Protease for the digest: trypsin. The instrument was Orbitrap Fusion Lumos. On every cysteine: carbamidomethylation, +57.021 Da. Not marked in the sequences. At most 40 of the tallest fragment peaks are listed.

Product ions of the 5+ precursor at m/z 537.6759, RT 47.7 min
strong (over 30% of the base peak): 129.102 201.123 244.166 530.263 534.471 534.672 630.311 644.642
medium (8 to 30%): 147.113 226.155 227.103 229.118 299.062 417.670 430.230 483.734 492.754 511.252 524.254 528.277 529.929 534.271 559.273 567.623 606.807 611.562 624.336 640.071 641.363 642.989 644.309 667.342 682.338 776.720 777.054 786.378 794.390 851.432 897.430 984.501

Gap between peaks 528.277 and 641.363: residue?
Gap 113.086: leucine or isoleucine (L/I), residue mass 113.084.

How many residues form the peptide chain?
Peptide length = 24 residues.

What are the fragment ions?
129.102,y1-18
147.113,y1
201.123,int. DL-28
226.155,y2-18
227.103,b2-17
229.118,int. DL
244.166,y2
430.230,y4
492.754,y9^2+
511.252,b5-17
528.277,b5
529.929,b14^3+
530.263,b14^3+ isotope
534.271,precursor-17^5+
534.471,precursor-17^5+ isotope
534.672,precursor-17^5+ 2nd isotope
559.273,y5
567.623,b15^3+
606.807,y11^2+
624.336,b6-17
630.311,y6
641.363,b6
642.989,b17^3+
644.309,y17^3+
644.642,y17^3+ isotope
776.720,y21^3+
777.054,y21^3+ isotope
794.390,b14^2+
897.430,y16^2+
984.501,y9

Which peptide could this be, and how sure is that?
KDLGNIIHNLCGHDLPEKAEGEPK
Chance of being right: 99%

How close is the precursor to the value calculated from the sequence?
Error +1.6 ppm vs. calculated m/z 537.6750.

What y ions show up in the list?
y1, y2, y4, y5, y6, y9, y11, y16, y17 and y21.

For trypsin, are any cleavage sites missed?
2, namely after K1 and K18.